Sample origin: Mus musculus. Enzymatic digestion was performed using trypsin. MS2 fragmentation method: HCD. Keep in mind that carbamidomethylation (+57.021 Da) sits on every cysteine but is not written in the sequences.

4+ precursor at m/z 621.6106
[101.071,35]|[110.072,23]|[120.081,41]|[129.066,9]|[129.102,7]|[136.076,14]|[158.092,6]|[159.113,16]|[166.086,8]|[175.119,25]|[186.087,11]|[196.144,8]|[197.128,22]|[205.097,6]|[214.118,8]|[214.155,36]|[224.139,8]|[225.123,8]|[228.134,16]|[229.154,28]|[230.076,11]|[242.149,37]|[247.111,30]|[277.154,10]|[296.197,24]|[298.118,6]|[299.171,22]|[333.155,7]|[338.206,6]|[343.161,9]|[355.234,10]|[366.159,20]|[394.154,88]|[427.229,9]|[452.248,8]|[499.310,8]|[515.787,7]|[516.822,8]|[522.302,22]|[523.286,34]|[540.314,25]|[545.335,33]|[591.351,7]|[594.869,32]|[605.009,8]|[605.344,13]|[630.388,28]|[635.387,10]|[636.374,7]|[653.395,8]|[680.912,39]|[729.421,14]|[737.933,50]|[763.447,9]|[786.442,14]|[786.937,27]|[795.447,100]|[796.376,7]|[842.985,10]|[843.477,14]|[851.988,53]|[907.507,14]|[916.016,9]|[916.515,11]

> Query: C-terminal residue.
Arginine, written R.

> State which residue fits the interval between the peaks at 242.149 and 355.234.
The spacing comes out at 113.085. That corresponds to leucine or isoleucine (L/I), residue mass 113.084.

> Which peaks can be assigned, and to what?
101.071 [a1+], 110.072 [H immonium], 158.092 [y1-NH3+], 175.119 [y1+], 186.087 [internal NA], 214.155 [a2+], 224.139 [b2-H2O+], 225.123 [b2-NH3+], 228.134 [internal IN], 230.076 [internal N[Deamidated]N], 242.149 [b2+], 299.171 [internal INA], 338.206 [b3-NH3+], 343.161 [internal IN[Deamidated]N], 355.234 [b3+], 427.229 [internal NALQ], 452.248 [b4-NH3+], 499.310 [y4+], 516.822 [y9++], 522.302 [b5-H2O+], 523.286 [b5-NH3+], 540.314 [b5+], 545.335 [y10++], 594.869 [y11++], 630.388 [y12++], 635.387 [b6-H2O+], 636.374 [b6-NH3+], 653.395 [b6+], 680.912 [y13++], 729.421 [y14-NH3++], 737.933 [y14++], 763.447 [b7-H2O+], 786.442 [y15-H2O++], 786.937 [y15-NH3++], 795.447 [y15++], 842.985 [y16-H2O++], 843.477 [y16-NH3++], 851.988 [y16++], 907.507 [y17-NH3++], 916.016 [y17++], 916.515 [y17++ iso1]

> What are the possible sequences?
QLINALQIN[Deamidated]NTAVGHALVLPARR
Conf.: 95%

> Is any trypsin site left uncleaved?
The enzyme failed to cut after R22, giving a count of 1.

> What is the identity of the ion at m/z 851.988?
The ion y16++ accounts for m/z 851.988: the last 16 residues (INNTAVGHALVLPARR), charge 2+.

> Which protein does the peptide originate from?
Collagen alpha-3(VI) chain (Col6a3, E9PWQ3), residues 2547 to 2569.

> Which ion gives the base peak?
The annotation at m/z 795.447 is y15++, which stands for the last 15 residues (NNTAVGHALVLPARR), charge 2+.